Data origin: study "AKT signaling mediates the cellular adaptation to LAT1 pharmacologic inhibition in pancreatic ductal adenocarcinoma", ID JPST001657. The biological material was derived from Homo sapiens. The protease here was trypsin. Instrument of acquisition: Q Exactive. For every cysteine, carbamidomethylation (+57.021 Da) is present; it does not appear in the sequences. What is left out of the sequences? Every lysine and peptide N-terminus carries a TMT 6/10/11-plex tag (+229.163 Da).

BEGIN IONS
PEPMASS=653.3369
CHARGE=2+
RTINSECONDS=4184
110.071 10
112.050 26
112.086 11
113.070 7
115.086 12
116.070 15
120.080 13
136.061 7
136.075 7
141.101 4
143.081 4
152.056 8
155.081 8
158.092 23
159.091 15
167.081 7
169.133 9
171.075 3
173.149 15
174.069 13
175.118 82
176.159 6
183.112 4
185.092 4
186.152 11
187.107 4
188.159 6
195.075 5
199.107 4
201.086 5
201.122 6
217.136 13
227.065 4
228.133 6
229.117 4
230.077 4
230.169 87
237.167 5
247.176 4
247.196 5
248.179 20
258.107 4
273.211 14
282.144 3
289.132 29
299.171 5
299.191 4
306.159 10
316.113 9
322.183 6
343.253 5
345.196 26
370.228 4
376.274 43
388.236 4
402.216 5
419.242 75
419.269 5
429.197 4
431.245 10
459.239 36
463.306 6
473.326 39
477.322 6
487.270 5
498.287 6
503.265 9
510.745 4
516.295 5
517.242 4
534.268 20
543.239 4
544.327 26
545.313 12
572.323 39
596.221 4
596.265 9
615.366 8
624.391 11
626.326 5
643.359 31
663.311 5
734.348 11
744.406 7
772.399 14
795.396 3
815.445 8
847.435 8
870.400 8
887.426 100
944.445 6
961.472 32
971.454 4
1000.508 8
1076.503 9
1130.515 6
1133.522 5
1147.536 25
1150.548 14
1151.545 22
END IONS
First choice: DNLAEDIMR (prob. 99%)
Elemental formula: C51[13C]4H93N14[15N]O19S
Theoretical neutral mass: 1304.6597 Da
Share of listed intensity explained: 56%
Backbone bonds with an ion: 8 of 8
Protein match: Vimentin (VIM, P08670)
Protein positions: 176-184
Matched peaks:
imm(R-NH3): 112.086
y1-NH3: 158.092
y1: 175.118
internal-AE: 201.086
internal-DI-CO: 201.122
internal-NL: 228.133
internal-DI: 229.117
whole tag: 230.169
y2-NH3: 289.132
internal-NLA: 299.171
y2: 306.159
internal-AED: 316.113
b1: 345.196
y3-NH3: 402.216
y3: 419.242
internal-LAED: 429.197
a2: 431.245
b2: 459.239
y4-NH3: 517.242
y4: 534.268
a3: 544.327
b3: 572.323
a4: 615.366
b4-NH3: 626.326
b4: 643.359
y5: 663.311
y6: 734.348
a5: 744.406
b5: 772.399
y7: 847.435
b6-NH3: 870.400
b6: 887.426
y8-NH3: 944.445
y8: 961.472
b7: 1000.508